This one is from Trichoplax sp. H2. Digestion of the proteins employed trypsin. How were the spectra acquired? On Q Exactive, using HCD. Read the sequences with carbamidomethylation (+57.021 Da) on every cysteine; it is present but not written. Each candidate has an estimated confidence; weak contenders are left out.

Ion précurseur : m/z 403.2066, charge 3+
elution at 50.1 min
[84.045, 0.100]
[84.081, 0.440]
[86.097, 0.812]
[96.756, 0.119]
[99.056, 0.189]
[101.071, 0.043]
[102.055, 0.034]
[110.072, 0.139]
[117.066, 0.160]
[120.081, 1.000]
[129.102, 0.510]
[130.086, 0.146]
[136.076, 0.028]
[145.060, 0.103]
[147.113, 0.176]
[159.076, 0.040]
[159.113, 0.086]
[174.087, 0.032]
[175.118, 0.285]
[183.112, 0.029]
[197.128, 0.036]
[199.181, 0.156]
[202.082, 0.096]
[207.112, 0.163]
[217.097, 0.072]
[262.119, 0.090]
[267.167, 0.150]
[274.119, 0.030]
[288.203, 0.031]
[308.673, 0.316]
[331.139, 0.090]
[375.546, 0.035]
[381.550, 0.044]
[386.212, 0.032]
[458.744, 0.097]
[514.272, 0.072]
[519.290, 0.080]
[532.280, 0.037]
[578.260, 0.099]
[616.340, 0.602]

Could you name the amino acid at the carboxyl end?
R, that is, arginine.

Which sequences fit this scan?
#1 GSFNSVPTKDR | 99%

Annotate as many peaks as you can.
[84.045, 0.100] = none
[84.081, 0.440] = imm. K-NH3
[86.097, 0.812] = none
[96.756, 0.119] = none
[99.056, 0.189] = none
[101.071, 0.043] = none
[102.055, 0.034] = none
[110.072, 0.139] = none
[117.066, 0.160] = a2
[120.081, 1.000] = imm. F
[129.102, 0.510] = none
[130.086, 0.146] = none
[136.076, 0.028] = none
[145.060, 0.103] = b2
[147.113, 0.176] = none
[159.076, 0.040] = none
[159.113, 0.086] = none
[174.087, 0.032] = none
[175.118, 0.285] = y1
[183.112, 0.029] = none
[197.128, 0.036] = none
[199.181, 0.156] = none
[202.082, 0.096] = none
[207.112, 0.163] = none
[217.097, 0.072] = none
[262.119, 0.090] = none
[267.167, 0.150] = none
[274.119, 0.030] = b3-H2O
[288.203, 0.031] = none
[308.673, 0.316] = y5(2+)
[331.139, 0.090] = none
[375.546, 0.035] = none
[381.550, 0.044] = none
[386.212, 0.032] = none
[458.744, 0.097] = y8(2+)
[514.272, 0.072] = none
[519.290, 0.080] = y4
[532.280, 0.037] = y9(2+)
[578.260, 0.099] = none
[616.340, 0.602] = y5

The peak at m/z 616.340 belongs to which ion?
The peak at m/z 616.340 belongs to y5, i.e. the last 5 residues (PTKDR), charge 1+.

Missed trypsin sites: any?
Yes: after K9 (1 in all).

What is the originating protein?
thiopurine S-methyltransferase (TRIADDRAFT_60799, B3S8Z6, Trichoplax adhaerens), residues 147 to 157; number of other genes with the same peptide: 1.

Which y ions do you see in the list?
y1, y4, y5, y8 and y9.